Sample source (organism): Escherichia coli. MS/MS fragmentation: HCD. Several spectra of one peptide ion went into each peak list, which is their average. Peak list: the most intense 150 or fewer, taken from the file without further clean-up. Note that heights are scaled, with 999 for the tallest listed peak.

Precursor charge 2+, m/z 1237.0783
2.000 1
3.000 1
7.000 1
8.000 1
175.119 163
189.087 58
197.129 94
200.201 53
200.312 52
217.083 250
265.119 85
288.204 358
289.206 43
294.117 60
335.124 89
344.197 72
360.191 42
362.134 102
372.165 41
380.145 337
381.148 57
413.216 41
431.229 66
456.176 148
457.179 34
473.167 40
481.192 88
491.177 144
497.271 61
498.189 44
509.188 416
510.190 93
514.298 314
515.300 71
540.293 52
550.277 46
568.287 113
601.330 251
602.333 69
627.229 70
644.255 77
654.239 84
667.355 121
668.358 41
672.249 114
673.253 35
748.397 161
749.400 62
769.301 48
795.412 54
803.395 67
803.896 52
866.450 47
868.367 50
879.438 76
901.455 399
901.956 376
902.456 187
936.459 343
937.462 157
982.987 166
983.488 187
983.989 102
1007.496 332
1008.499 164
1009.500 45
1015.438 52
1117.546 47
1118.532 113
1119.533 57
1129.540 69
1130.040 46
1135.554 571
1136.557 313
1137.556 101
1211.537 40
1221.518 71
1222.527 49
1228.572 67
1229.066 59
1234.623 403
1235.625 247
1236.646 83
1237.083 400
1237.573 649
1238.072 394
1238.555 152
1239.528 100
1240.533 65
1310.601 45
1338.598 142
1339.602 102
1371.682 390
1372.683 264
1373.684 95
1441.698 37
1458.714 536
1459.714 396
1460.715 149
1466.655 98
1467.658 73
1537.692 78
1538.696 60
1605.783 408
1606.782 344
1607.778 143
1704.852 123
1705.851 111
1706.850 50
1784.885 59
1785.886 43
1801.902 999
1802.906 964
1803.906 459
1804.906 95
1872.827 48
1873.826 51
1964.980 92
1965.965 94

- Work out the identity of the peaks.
  * 175.12 = y1
* 288.20 = y2
* 514.30 = y4
* 601.33 = y5
* 748.40 = y6
* 879.44 = y7
* 936.46 = y8
* 1007.50 = y9
* 1135.55 = y10
* 568.29 = y10^2
* 1234.62 = y11
* 1371.68 = y12
* 1458.71 = y13
* 1605.78 = y14
* 803.40 = y14^2
* 1704.85 = y15
* 1801.90 = y16
* 901.46 = y16^2
* 1964.98 = y17
* 982.99 = y17^2
* 217.08 = b2
* 380.15 = b3
* 509.19 = b4
* 672.25 = b5
* 769.30 = b6
* 868.37 = b7
* 1015.44 = b8
* 1239.53 = b10
* 1338.60 = b11
* 1466.66 = b12
* 1537.69 = b13
* 1872.83 = b16
* 497.27 = y4-NH3
* 1117.55 = y10-H2O
* 1118.53 = y10-NH3
* 1441.70 = y13-NH3
* 1784.89 = y16-NH3
* 362.13 = b3-H2O
* 491.18 = b4-H2O
* 654.24 = b5-H2O
* 1221.52 = b10-H2O
* 189.09 = a2
* 481.19 = a4
* 644.26 = a5
* 1211.54 = a10
* 1310.60 = a11
* 1228.57 = precursor-NH3^2
* 1237.08 = precursor^2
* 197.13 = int. PV
* 344.20 = int. PVF
* 360.19 = int. YPV
* 372.17 = int. FSH
* 431.23 = int. PVFS
* 456.18 = int. YEY
* 667.36 = int. PVFSHV
* 289.21 = y2 isotope
* 381.15 = b3 isotope
* 457.18 = int. YEY isotope
* 510.19 = b4 isotope
* 515.30 = y4 isotope
* 602.33 = y5 isotope
* 668.36 = int. PVFSHV isotope
* 673.25 = b5 isotope
* 749.40 = y6 isotope
* 803.90 = y14^2 isotope
* 901.96 = y16^2 isotope
* 902.46 = y16^2 2nd isotope
* 937.46 = y8 isotope
* 983.49 = y17^2 isotope
* 983.99 = y17^2 2nd isotope
* 1008.50 = y9 isotope
* 1009.50 = y9 2nd isotope
* 1119.53 = y10-NH3 isotope
* 1136.56 = y10 isotope
* 1137.56 = y10 2nd isotope
* 1222.53 = b10-H2O isotope
* 1229.07 = precursor-NH3^2 isotope
* 1235.63 = y11 isotope
* 1236.65 = y11 2nd isotope
* 1237.57 = precursor^2 isotope
* 1238.07 = precursor^2 2nd isotope
* 1238.56 = precursor^2 3rd isotope
* 1240.53 = b10 isotope
* 1339.60 = b11 isotope
* 1372.68 = y12 isotope
* 1373.68 = y12 2nd isotope
* 1459.71 = y13 isotope
* 1460.72 = y13 2nd isotope
* 1467.66 = b12 isotope
* 1538.70 = b13 isotope
* 1606.78 = y14 isotope
* 1607.78 = y14 2nd isotope
* 1705.85 = y15 isotope
* 1706.85 = y15 2nd isotope
* 1785.89 = y16-NH3 isotope
* 1802.91 = y16 isotope
* 1803.91 = y16 2nd isotope
* 1804.91 = y16 3rd isotope
* 1873.83 = b16 isotope
* 1965.97 = y17 isotope

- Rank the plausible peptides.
  SEYEYPVFSHVQAGMFSPELR
Probability: 99%

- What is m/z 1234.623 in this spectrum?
  m/z 1234.623 is y11: the last 11 residues (VQAGMFSPELR), charge 1+.

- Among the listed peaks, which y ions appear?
  y1, y2, y4, y5, y6, y7, y8, y9, y10, y11, y12, y13, y14, y15, y16 and y17.